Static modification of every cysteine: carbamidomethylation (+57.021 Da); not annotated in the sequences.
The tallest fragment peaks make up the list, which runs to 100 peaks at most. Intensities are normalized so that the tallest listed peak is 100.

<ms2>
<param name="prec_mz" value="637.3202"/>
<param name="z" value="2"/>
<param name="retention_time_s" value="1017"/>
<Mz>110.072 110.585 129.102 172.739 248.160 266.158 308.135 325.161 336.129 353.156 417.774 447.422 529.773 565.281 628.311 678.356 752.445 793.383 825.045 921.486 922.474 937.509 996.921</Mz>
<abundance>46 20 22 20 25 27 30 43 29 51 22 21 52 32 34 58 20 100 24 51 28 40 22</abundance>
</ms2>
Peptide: SGAHKDIMSATR
Confidence: 0.90
Alternatives: -
Modified residues: none
Theoretical neutral mass: 1272.6245 Da
Precursor mass error: +1.1 ppm
Backbone bonds with an ion: 5 of 11
Order taken from the database: S1-A3, M8-R12
Peak identities: immonium H (110.072), int HK (266.158), a4 (325.161), b4 (353.156), y9++ (529.773), y5 (565.281), precursor-H2O++ (628.311), y6 (678.356), y7 (793.383), y8 (921.486)

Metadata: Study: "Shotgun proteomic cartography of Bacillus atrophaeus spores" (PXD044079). The sample was obtained from Bacillus atrophaeus ATCC 9372. Proteolysis was carried out with trypsin. Note that the instrument was Q Exactive HF.